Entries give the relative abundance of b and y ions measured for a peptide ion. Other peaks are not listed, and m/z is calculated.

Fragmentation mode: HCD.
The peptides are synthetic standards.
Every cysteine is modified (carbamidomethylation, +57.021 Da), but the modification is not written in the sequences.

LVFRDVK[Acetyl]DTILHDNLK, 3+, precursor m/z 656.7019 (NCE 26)
147.113|19 [y1]
213.160|21 [b2]
260.197|5 [y2]
313.666|20 [y5^2]
370.208|25 [y6^2]
374.240|15 [y3]
426.751|9 [y7^2]
450.769|9 [b7^2]
477.274|42 [y8^2]
489.267|23 [y4]
508.282|21 [b8^2]
516.329|3 [b4]
534.788|8 [y9^2]
558.806|43 [b9^2]
615.348|5 [b10^2]
619.841|8 [y10^2]
626.326|79 [y5]
631.356|6 [b5]
669.375|6 [y11^2]
671.890|3 [b11^2]
726.888|2 [y12^2]
730.425|16 [b6]
739.410|100 [y6]
740.420|42 [b12^2]
797.933|21 [b13^2]
852.494|23 [y7]
854.954|31 [b14^2]
878.473|52 [y14^2]
900.530|13 [b7]
911.497|35 [b15^2]
928.007|15 [y15^2]
953.541|12 [y8]
1015.557|38 [b8]
1068.568|20 [y9]
1116.605|33 [b9]
1229.689|23 [b10]
1342.773|11 [b11]

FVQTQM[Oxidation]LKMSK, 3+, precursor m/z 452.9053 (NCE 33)
147.113|84 [y1]
234.145|100 [y2]
247.144|52 [b2]
365.185|85 [y3]
375.203|7 [b3]
377.204|10 [y6^2]
441.233|19 [y7^2]
476.250|13 [b4]
491.757|52 [y8^2]
493.280|46 [y4]
496.765|9 [b8^2]
555.786|30 [y9^2]
605.320|20 [y10^2]
606.364|39 [y5]
753.400|29 [y6]
864.428|14 [b7]
881.458|14 [y7]
982.506|23 [y8]

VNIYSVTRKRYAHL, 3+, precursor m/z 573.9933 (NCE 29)
132.102|3 [y1]
214.119|47 [b2]
327.203|5 [b3]
572.341|3 [y9^2]
615.857|29 [y10^2]
697.389|97 [y11^2]
753.931|100 [y12^2]
794.939|12 [b13^2]
810.952|95 [y13^2]

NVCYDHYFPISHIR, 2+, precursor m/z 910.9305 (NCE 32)
175.119|21 [y1]
214.119|19 [b2]
288.203|9 [y2]
374.149|24 [b3]
425.262|10 [y3]
512.294|19 [y4]
585.314|11 [y9^2]
642.828|5 [y10^2]
652.240|7 [b5]
722.431|100 [y6]
724.359|4 [y11^2]
789.298|20 [b6]
804.375|28 [y12^2]
853.909|8 [y13^2]
869.499|76 [y7]
952.362|26 [b7]
1032.562|62 [y8]
1099.430|14 [b8]
1169.621|46 [y9]
1284.648|24 [y10]
1309.567|3 [b10]
1447.712|14 [y11]
1607.742|13 [y12]
1646.742|4 [b13]

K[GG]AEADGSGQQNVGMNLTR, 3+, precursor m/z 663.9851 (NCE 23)
175.119|5 [y1]
276.167|4 [y2]
314.182|7 [b2]
395.716|3 [y7^2]
443.225|5 [b3]
452.737|3 [y8^2]
479.715|5 [b9^2]
503.294|11 [y4]
514.262|7 [b4]
516.766|4 [y9^2]
543.744|15 [b10^2]
600.766|27 [b11^2]
629.289|9 [b5]
634.334|9 [y5]
650.300|35 [b12^2]
678.811|3 [b13^2]
686.310|3 [b6]
691.356|100 [y6]
773.342|8 [b7]
774.365|4 [y15^2]
790.424|16 [y7]
830.364|7 [b8]
838.886|3 [y16^2]
857.894|5 [b16^2]
904.467|20 [y8]
958.422|18 [b9]
1032.526|12 [y9]
1086.481|7 [b10]
1200.524|4 [b11]

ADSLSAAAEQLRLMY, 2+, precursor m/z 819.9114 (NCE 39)
182.081|12 [y1]
187.071|73 [b2]
274.103|100 [b3]
313.122|8 [y2]
387.187|4 [b4]
426.206|2 [y3]
474.219|6 [b5]
545.257|5 [b6]
582.307|34 [y4]
583.305|5 [y10^2]
616.294|3 [b7]
687.331|1 [b8]
695.391|21 [y5]
823.449|32 [y6]
952.492|33 [y7]
1023.529|57 [y8]
1094.566|63 [y9]
1165.603|43 [y10]
1213.617|8 [b12]
1252.635|70 [y11]
1365.719|4 [y12]
1452.752|2 [y13]

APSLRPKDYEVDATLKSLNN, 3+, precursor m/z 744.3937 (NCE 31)
133.061|59 [y1]
169.097|37 [b2]
247.104|48 [y2]
256.129|14 [b3]
360.188|5 [y3]
369.213|3 [b4]
375.735|1 [b7^2]
395.227|1 [y7^2]
430.745|2 [y8^2]
433.248|16 [b8^2]
447.220|8 [y4]
514.780|22 [b9^2]
525.314|53 [b5]
575.315|45 [y5]
579.301|100 [b10^2]
602.314|3 [y11^2]
628.835|84 [b11^2]
686.349|86 [b12^2]
688.399|35 [y6]
721.867|34 [b13^2]
750.462|12 [b7]
772.391|40 [b14^2]
789.446|44 [y7]
828.933|27 [b15^2]
860.484|42 [y8]
865.489|28 [b8]
892.981|10 [b16^2]
936.497|17 [b17^2]
975.511|59 [y9]
993.039|13 [b18^2]
1028.552|11 [b9]
1032.042|9 [y18^2]
1050.060|13 [b19^2]
1074.579|18 [y10]
1157.595|20 [b10]
1203.622|6 [y11]
1256.663|6 [b11]
1371.690|4 [b12]
1656.859|3 [b15]